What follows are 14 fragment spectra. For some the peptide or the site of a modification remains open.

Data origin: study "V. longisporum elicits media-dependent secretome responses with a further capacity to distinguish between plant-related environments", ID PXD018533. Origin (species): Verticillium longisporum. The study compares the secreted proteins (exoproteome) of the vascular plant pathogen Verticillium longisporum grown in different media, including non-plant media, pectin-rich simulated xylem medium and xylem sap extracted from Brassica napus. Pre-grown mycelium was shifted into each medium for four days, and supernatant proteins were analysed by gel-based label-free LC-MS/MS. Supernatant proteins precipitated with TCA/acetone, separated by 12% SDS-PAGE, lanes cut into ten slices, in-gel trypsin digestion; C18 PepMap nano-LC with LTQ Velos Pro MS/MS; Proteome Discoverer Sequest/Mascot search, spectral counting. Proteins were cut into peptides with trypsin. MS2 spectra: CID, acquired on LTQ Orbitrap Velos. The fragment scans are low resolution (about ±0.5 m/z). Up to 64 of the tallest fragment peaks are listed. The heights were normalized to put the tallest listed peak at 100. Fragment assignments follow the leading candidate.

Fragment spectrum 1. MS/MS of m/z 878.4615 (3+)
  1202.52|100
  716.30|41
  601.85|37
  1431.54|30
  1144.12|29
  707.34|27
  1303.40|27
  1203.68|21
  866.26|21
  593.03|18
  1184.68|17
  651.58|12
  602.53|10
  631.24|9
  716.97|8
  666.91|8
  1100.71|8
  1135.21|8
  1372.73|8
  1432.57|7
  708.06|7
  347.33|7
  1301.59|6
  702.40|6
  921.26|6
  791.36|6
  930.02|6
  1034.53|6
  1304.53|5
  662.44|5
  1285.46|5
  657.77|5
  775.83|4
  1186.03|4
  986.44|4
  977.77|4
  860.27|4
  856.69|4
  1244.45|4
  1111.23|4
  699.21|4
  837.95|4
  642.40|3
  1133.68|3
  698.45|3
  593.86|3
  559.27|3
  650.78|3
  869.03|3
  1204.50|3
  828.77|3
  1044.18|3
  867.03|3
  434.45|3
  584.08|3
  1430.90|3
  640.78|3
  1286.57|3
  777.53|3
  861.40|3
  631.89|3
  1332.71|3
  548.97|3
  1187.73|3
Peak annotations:
| m/z | ion |
|---|---|
| 662.44 | y(6)+ |
| 601.85 | y(12)++ |
| 1301.59 | y(13)+ +V |
| 651.58 | y(13)++ |
| 1372.73 | y(14)+ +A |
| 631.24 | b(11)++ |
| 1332.71 | b(12)+ +A |
| 666.91 | b(12)++ |
| 1431.54 | b(13)+ +V |
| 716.30 | b(13)++ |
| 828.77 | b(16)++ +PAG |
| 930.02 | b(18)++ +TT |
| 986.44 | b(19)++ +L |
| 1044.18 | b(20)++ +D |
| 1100.71 | b(21)++ +L |
| 1144.12 | b(22)++ +S |
| 1187.73 | b(23)++ +S |
| 707.34 | b(13)-H2O++ |
| 593.03 | y(12)-H2O++ or y(12)-NH3++ |
| 1202.52 | y(12)+ or y(23)++ |
| 1432.57 | b(13)+ isotope |
Potential peptides: {"KTC[Carbamidomethyl]DSITLN[Deamidated]NIAVPAGTTLDLSSLK": "50%", "KTC[Carbamidomethyl]DSITLNN[Deamidated]IAVPAGTTLDLSSLK": "35%"}

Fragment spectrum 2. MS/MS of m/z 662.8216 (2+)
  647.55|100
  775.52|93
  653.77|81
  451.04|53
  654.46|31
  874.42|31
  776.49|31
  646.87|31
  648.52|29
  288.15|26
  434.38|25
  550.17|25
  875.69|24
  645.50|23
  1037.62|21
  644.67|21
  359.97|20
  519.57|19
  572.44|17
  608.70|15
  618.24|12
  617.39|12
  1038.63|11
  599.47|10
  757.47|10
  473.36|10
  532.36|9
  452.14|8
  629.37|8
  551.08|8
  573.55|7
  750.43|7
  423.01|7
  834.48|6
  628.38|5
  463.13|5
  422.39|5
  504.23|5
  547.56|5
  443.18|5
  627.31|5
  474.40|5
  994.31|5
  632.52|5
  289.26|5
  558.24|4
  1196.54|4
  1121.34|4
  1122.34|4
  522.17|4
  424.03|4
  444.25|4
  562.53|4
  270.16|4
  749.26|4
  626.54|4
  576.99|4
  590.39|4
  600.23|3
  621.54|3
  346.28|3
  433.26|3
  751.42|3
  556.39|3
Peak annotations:
| m/z | ion |
|---|---|
| 463.13 | y(4)+ |
| 647.55 | y(6)+ +PS |
| 775.52 | y(7)+ +K |
| 874.42 | y(8)+ +V |
| 1037.62 | y(9)+ +Y |
| 519.57 | y(9)++ |
| 599.47 | y(10)++ +C[Carbamidomethyl] |
| 288.15 | b(2)+ +[Formyl]-VC[Carbamidomethyl] |
| 451.04 | b(3)+ +Y |
| 1121.34 | b(9)+ |
| 629.37 | y(6)-H2O+ |
| 270.16 | b(2)-H2O+ |
| 433.26 | b(3)-H2O+ |
| 522.17 | a(4)+ |
| 834.48 | a(7)+ |
| 532.36 | b(4)-H2O+ or y(5)-H2O+ |
| 550.17 | b(4)+ or y(5)+ |
| 757.47 | b(6)-H2O+ or y(7)-H2O+ |
| 653.77 | prec-H2O++ |
| 452.14 | b(3)+ isotope |
| 648.52 | y(6)+ isotope |
| 776.49 | y(7)+ isotope |
| 1038.63 | y(9)+ isotope |
Potential peptides: {"[Formyl]-VC[Carbamidomethyl]YVKPSC[Carbamidomethyl]VGK": "90%"}
Precursor error: -2.2 ppm; Bond coverage: 7 of 10

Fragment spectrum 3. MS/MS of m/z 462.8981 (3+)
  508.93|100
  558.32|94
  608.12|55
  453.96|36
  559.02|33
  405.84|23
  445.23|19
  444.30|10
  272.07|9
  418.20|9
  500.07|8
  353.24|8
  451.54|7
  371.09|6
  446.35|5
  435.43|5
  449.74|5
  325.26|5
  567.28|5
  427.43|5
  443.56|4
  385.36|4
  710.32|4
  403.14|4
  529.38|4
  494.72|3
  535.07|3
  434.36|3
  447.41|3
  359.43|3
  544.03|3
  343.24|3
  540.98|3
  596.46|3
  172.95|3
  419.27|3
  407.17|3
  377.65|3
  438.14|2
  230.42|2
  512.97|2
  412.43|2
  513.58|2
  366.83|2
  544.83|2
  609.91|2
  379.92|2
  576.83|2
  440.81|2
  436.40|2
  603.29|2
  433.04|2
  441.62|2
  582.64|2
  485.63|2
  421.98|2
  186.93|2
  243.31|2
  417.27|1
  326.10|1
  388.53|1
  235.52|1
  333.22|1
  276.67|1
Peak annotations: no assignments
Potential peptides: unknown

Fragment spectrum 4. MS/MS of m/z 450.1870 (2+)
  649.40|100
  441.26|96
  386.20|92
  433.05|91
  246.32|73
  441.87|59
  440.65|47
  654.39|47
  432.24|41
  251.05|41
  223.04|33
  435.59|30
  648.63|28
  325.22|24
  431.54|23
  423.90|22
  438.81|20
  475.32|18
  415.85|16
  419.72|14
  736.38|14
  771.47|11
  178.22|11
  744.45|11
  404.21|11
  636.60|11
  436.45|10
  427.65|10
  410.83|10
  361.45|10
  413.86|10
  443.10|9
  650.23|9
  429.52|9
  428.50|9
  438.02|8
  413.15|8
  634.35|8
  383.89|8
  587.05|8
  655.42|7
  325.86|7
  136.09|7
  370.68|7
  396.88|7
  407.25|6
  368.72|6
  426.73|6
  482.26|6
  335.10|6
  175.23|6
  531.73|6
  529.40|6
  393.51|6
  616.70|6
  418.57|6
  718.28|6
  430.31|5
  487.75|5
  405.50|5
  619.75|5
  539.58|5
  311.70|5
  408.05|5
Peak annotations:
| m/z | ion |
|---|---|
| 175.23 | y(1)+ +R |
| 246.32 | y(2)+ +A |
| 475.32 | y(4)+ +ND |
| 649.40 | y(5)+ +C[Propionamide] |
| 325.22 | y(5)++ |
| 736.38 | y(6)+ +S |
| 368.72 | y(6)++ |
| 251.05 | b(2)+ +YS |
| 654.39 | b(5)+ +C[Propionamide]ND |
| 407.25 | b(3)-H2O+ |
| 441.26 | prec-H2O++ |
| 650.23 | y(5)+ isotope |
| 655.42 | b(5)+ isotope |
Potential peptides: {"YSC[Propionamide]NDAR": "90%"}
Precursor error: -1.0 ppm; Bond coverage: 5 of 6

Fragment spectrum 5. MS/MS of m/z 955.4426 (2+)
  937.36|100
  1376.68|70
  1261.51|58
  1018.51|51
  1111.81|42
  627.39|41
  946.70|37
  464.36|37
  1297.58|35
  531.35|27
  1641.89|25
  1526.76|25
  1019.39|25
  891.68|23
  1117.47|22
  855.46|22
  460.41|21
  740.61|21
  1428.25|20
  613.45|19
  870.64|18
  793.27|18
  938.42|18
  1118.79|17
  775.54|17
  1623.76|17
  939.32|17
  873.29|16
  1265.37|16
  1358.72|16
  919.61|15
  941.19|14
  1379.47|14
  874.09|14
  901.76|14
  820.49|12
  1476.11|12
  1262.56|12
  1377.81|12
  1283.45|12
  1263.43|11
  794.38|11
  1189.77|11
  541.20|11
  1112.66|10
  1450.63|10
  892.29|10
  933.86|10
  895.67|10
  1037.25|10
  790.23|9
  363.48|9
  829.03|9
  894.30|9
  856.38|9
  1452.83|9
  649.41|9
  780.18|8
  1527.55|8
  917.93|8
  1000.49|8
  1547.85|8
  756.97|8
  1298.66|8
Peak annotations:
| m/z | ion |
|---|---|
| 363.48 | y(3)+ +STR |
| 464.36 | y(4)+ +T |
| 627.39 | y(5)+ +Y |
| 740.61 | y(6)+ +L |
| 855.46 | y(7)+ +D |
| 1018.51 | y(8)+ +Y |
| 1117.47 | y(9)+ +V |
| 1261.51 | y(11)+ +GS |
| 1376.68 | y(12)+ +D |
| 649.41 | b(6)+ |
| 793.27 | b(8)+ +GS |
| 892.29 | b(9)+ +V |
| 1283.45 | b(12)+ +YDL |
| 1547.85 | b(14)+ +YT |
| 1000.49 | y(8)-H2O+ |
| 1358.72 | y(12)-H2O+ |
| 946.70 | prec-H2O++ |
| 794.38 | b(8)+ isotope |
| 856.38 | y(7)+ isotope |
| 1019.39 | y(8)+ isotope |
| 1262.56 | y(11)+ isotope |
| 1377.81 | y(12)+ isotope |
Potential peptides: {"GQ[Deamidated]FTVDGSVYDLYTSTR": "95%"}
Precursor error: -1.8 ppm; Bond coverage: 9 of 16

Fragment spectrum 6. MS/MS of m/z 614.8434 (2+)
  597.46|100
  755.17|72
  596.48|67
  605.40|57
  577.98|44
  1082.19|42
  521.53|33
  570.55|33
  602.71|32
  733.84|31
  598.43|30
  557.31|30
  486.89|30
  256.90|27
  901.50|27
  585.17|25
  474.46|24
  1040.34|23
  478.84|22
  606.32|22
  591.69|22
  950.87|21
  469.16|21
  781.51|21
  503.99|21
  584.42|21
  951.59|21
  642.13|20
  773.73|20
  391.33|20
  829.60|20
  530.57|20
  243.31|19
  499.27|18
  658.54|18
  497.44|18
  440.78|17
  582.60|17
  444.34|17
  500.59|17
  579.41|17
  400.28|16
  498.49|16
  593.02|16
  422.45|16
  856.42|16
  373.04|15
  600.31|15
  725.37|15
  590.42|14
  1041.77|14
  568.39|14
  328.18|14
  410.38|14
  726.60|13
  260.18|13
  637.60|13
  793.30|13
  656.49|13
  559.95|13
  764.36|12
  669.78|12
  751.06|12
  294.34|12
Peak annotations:
| m/z | ion |
|---|---|
| 260.18 | y(2)+ +LK |
| 373.04 | y(3)+ +L |
| 294.34 | y(5)++ +IT |
| 901.50 | y(8)+ +QDA |
| 486.89 | y(9)++ +A |
| 256.90 | b(2)+ +[Formyl]-EV |
| 328.18 | b(3)+ +A |
| 642.13 | b(6)+ +QDA |
| 755.17 | b(7)+ +I |
| 856.42 | b(8)+ +T |
| 1082.19 | b(10)+ +LL |
| 605.40 | prec-H2O++ |
Potential peptides: {"[Formyl]-EVAQDAITLLK": "90%"}
Precursor error: +1.0 ppm; Bond coverage: 7 of 10

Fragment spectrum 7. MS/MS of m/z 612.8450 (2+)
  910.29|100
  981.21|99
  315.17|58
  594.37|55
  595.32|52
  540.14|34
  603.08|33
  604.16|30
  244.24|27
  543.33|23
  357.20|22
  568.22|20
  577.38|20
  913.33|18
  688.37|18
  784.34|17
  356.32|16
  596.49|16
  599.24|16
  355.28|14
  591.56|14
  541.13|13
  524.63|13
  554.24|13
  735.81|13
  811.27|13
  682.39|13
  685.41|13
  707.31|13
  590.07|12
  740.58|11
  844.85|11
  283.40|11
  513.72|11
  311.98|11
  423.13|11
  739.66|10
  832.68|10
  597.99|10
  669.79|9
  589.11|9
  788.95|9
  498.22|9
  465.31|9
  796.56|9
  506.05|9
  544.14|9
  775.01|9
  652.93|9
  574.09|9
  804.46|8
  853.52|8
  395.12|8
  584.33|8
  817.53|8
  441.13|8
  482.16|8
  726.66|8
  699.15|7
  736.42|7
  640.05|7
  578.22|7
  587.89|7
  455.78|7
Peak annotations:
| m/z | ion |
|---|---|
| 244.24 | y(2)+ +PK |
| 315.17 | y(3)+ +A |
| 543.33 | y(5)+ +EV |
| 685.41 | y(7)+ +AA |
| 784.34 | y(8)+ +V |
| 913.33 | y(9)+ +E |
| 513.72 | y(10)++ +I |
| 311.98 | b(3)+ +[Formyl]-GLI |
| 441.13 | b(4)+ +E |
| 540.14 | b(5)+ +V |
| 682.39 | b(7)+ +AA |
| 811.27 | b(8)+ +E |
| 910.29 | b(9)+ +V |
| 981.21 | b(10)+ +A |
| 423.13 | b(4)-H2O+ |
| 541.13 | b(5)+ isotope |
| 544.14 | y(5)+ isotope |
Potential peptides: {"[Formyl]-GLIEVAAEVAPK": "85%", "something unlisted": "15%"}
Precursor error: -0.6 ppm; Bond coverage: 8 of 11

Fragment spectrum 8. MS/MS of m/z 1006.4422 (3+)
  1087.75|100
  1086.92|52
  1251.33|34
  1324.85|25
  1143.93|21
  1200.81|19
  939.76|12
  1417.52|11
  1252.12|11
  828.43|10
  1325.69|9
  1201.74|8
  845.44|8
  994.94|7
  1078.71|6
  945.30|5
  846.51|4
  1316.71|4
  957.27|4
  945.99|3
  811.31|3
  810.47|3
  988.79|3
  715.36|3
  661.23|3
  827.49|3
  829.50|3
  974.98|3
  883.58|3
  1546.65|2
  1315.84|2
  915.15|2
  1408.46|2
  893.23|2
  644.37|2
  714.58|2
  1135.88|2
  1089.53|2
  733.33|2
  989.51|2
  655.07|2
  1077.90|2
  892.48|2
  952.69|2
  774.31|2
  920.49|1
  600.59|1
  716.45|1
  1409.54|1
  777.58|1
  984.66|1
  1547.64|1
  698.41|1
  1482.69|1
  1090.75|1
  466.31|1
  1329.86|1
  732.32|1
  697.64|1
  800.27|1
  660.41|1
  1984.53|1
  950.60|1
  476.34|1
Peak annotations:
| m/z | ion |
|---|---|
| 1086.92 | y(19)++ |
| 1143.93 | y(20)++ +I |
| 1200.81 | y(21)++ +N |
| 1324.85 | y(23)++ +FT |
| 1417.52 | y(25)++ +GQ |
| 945.30 | y(25)+++ |
| 845.44 | b(8)+ |
| 715.36 | b(7)-NH3+ |
| 827.49 | b(8)-H2O+ |
| 1087.75 | b(10)-H2O+ |
| 1251.33 | y(11)+ or y(22)++ |
| 716.45 | b(7)-NH3+ isotope |
Potential peptides: {"AIGQFTNIPYEETAC[Propionamide]GYAC[Carbamidomethyl]SDHASANR": "55%", "something unlisted": "45%"}

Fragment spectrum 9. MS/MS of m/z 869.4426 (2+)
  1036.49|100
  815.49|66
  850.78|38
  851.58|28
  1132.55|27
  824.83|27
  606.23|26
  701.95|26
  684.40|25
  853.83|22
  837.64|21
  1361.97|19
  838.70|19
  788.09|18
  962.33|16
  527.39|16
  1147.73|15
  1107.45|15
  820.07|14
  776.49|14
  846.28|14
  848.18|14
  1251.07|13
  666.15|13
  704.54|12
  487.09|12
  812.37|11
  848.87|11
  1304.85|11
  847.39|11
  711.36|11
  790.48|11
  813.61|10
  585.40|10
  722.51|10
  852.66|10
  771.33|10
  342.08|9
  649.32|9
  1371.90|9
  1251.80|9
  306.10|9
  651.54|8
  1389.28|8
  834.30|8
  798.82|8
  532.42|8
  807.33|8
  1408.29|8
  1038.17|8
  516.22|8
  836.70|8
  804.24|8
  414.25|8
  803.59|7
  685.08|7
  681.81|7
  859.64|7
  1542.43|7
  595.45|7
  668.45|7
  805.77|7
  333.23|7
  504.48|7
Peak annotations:
| m/z | ion |
|---|---|
| 606.23 | y(6)+ |
| 776.49 | y(8)+ +GL |
| 1036.49 | y(10)+ +PY |
| 1107.45 | y(11)+ +A |
| 834.30 | y(17)++ |
| 487.09 | b(5)+ |
| 962.33 | b(10)+ |
| 1132.55 | b(12)+ +GL |
| 684.40 | b(8)-H2O+ |
| 685.08 | b(8)-NH3+ |
| 771.33 | a(9)+ |
Potential peptides: {"AVTSQSGAPYGLGSLSSR": "90%"}
Precursor error: +0.8 ppm; Bond coverage: 6 of 17

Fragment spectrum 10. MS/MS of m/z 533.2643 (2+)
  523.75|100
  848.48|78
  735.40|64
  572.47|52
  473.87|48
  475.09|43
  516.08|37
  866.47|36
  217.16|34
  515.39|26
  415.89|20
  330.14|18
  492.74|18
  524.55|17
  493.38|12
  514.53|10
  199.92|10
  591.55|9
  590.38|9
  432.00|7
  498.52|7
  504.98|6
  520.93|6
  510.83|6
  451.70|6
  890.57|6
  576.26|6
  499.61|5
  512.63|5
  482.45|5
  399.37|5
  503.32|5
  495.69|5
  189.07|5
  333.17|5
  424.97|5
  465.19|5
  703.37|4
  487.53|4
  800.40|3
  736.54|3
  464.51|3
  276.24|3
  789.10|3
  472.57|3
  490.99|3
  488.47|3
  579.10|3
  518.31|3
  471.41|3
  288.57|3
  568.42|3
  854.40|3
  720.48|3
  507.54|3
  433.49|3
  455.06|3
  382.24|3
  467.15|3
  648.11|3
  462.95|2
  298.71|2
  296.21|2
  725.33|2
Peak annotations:
| m/z | ion |
|---|---|
| 276.24 | y(2)+ +EK |
| 572.47 | y(6)+ |
| 735.40 | y(7)+ +Y |
| 848.48 | y(8)+ +I |
| 217.16 | b(2)+ +SE |
| 330.14 | b(3)+ +I |
| 493.38 | b(4)+ +Y |
| 590.38 | b(5)+ +P |
| 415.89 | y(8)-H2O++ |
| 189.07 | a(2)+ |
| 465.19 | a(4)+ |
| 523.75 | prec-H2O++ |
| 736.54 | y(7)+ isotope |
Potential peptides: {"SEIYPAGAEK via the M+1 peak": "75%", "something unlisted": "25%"}

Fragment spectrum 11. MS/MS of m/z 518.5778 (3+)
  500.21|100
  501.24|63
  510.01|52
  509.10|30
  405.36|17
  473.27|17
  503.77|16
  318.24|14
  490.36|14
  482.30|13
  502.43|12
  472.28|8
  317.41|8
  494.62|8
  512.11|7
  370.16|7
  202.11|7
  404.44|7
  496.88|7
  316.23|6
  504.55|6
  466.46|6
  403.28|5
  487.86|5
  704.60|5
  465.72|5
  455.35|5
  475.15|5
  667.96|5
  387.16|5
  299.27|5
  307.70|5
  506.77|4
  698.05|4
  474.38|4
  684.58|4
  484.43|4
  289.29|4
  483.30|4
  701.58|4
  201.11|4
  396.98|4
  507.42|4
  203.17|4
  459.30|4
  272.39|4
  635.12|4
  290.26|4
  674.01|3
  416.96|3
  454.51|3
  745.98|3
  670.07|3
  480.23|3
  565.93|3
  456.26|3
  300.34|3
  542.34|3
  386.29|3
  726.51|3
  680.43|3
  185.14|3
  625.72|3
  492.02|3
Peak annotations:
| m/z | ion |
|---|---|
| 472.28 | y(8)++ |
| 482.30 | b(5)+ |
| 483.30 | b(5)+ isotope |
Potential peptides: {"SAEHGQ[Deamidated]EISHQTTK": "35%", "something unlisted": "65%"}

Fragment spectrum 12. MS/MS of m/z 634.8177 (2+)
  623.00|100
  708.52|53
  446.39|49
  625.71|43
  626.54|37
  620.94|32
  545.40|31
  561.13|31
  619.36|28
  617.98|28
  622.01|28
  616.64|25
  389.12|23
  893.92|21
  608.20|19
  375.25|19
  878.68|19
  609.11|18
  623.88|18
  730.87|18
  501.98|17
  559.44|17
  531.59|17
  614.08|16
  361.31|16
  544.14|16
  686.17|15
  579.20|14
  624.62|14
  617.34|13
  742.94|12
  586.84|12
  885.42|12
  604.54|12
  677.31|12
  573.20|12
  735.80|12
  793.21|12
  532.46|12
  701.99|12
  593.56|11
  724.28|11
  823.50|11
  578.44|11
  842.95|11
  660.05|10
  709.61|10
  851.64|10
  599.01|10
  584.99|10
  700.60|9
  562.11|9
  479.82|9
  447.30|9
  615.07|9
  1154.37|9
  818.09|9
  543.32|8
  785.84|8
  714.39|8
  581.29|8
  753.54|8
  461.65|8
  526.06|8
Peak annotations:
| m/z | ion |
|---|---|
| 375.25 | y(3)+ +GE[Methyl]R |
| 446.39 | y(4)+ +A |
| 545.40 | y(5)+ +V |
| 708.52 | y(6)+ +Y |
| 878.68 | y(8)+ +GL |
| 526.06 | y(10)++ +GD |
| 561.13 | b(6)+ |
| 724.28 | b(7)+ +Y |
| 823.50 | b(8)+ +V |
| 543.32 | b(6)-H2O+ |
| 625.71 | prec-H2O++ |
| 447.30 | y(4)+ isotope |
| 562.11 | b(6)+ isotope |
| 709.61 | y(6)+ isotope |
Potential peptides: {"AFGDGLYVAGE[Methyl]R": "90%"}
Precursor error: +0.9 ppm; Bond coverage: 6 of 11

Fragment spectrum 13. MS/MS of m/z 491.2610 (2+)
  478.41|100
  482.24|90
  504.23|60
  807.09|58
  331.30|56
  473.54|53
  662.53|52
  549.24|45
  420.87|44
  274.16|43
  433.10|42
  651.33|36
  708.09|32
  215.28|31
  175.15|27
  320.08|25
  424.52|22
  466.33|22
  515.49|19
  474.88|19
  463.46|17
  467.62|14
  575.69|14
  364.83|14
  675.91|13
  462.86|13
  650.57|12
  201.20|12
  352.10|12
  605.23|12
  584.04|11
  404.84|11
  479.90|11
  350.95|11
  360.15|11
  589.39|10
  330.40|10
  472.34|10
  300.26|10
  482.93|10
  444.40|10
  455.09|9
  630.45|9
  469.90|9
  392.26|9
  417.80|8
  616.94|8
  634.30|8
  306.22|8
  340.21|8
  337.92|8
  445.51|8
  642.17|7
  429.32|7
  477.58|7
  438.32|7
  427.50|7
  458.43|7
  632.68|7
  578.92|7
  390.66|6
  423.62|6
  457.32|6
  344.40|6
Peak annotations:
| m/z | ion |
|---|---|
| 175.15 | y(1)+ +R |
| 274.16 | y(2)+ +V |
| 331.30 | y(3)+ +G |
| 478.41 | y(4)+ +F |
| 549.24 | y(5)+ +A |
| 662.53 | y(6)+ +L |
| 320.08 | b(2)+ +[Formyl]-YQ |
| 433.10 | b(3)+ +L |
| 504.23 | b(4)+ +A |
| 651.33 | b(5)+ +F |
| 634.30 | b(5)-NH3+ |
| 482.24 | prec-H2O++ |
Potential peptides: {"[Formyl]-YQLAFGVR": "90%"}
Precursor error: -0.5 ppm; Bond coverage: 6 of 7

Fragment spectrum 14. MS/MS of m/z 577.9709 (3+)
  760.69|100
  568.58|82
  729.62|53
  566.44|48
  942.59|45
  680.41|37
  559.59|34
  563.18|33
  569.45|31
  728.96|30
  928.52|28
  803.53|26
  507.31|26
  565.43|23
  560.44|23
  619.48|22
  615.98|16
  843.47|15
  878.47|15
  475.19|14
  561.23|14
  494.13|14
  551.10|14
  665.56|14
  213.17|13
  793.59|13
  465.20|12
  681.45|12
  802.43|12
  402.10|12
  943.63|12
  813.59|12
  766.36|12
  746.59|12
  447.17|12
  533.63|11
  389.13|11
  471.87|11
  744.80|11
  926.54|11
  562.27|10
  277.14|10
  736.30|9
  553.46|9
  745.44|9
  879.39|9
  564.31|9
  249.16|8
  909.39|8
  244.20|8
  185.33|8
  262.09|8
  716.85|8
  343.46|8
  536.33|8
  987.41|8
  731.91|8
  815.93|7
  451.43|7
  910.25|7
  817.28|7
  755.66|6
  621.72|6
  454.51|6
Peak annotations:
| m/z | ion |
|---|---|
| 244.20 | y(2)+ +PK |
| 454.51 | y(4)+ +PL |
| 745.44 | y(6)+ +YQ |
| 802.43 | y(7)+ +G |
| 559.59 | y(10)++ +SN[Deamidated]I |
| 760.69 | y(14)++ |
| 213.17 | b(2)+ +LV |
| 817.28 | b(8)+ |
| 987.41 | b(10)+ +IG |
| 494.13 | b(10)++ |
| 744.80 | b(14)++ |
| 793.59 | b(15)++ +P |
| 565.43 | y(5)-NH3+ |
| 185.33 | a(2)+ |
Potential peptides: {"LVPGM[Oxidation]TSN[Deamidated]IGYQPLPK": "45%", "LVP[Oxidation]GMTSN[Deamidated]IGYQPLPK": "20%", "something unlisted": "35%"}